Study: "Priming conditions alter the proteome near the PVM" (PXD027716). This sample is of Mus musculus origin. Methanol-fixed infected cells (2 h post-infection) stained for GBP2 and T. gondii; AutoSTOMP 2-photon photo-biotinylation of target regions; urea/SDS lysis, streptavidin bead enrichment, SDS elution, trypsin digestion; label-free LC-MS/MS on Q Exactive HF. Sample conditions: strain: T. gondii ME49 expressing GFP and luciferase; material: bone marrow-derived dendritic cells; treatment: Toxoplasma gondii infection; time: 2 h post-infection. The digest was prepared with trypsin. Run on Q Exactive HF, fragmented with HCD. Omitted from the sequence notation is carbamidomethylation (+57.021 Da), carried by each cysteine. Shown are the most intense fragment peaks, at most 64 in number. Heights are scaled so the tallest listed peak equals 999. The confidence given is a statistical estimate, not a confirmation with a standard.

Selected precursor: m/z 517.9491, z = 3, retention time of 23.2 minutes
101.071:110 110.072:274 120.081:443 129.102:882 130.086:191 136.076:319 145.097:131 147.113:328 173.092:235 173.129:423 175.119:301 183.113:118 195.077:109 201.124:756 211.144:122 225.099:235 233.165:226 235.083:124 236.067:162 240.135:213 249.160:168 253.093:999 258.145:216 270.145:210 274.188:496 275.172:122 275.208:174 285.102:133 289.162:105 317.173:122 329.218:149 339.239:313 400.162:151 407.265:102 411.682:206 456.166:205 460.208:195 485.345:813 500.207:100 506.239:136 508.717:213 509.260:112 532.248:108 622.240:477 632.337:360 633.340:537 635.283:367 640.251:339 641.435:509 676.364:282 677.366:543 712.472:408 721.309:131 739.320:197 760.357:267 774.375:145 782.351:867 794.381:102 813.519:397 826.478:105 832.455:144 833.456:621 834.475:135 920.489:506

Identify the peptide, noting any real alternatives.
* M[Oxidation]HGGGPSVTAGVPLKK	99%

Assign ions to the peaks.
110.07 -> Imm-H, 129.10 -> y1-H2O, 130.09 -> y1-NH3, 147.11 -> y1, 275.21 -> y2, 285.10 -> b2, 339.24 -> internal PLK, 407.27 -> y8(2+), 411.68 -> b9-H2O(2+), 456.17 -> b5, 485.35 -> y4, 622.24 -> b7-H2O, 640.25 -> b7, 641.44 -> y6, 712.47 -> y7, 721.31 -> b8-H2O, 739.32 -> b8, 813.52 -> y8

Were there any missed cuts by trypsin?
1; cleavage was missed after K15.

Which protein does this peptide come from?
Monofunctional C1-tetrahydrofolate synthase, mitochondrial (Mthfd1l, Q3V3R1), residues 748 to 763.

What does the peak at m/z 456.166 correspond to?
The ion b5 accounts for m/z 456.166: the first 5 residues (MHGGG), charge 1+.

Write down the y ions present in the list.
y1, y2, y4, y6, y7 and y8.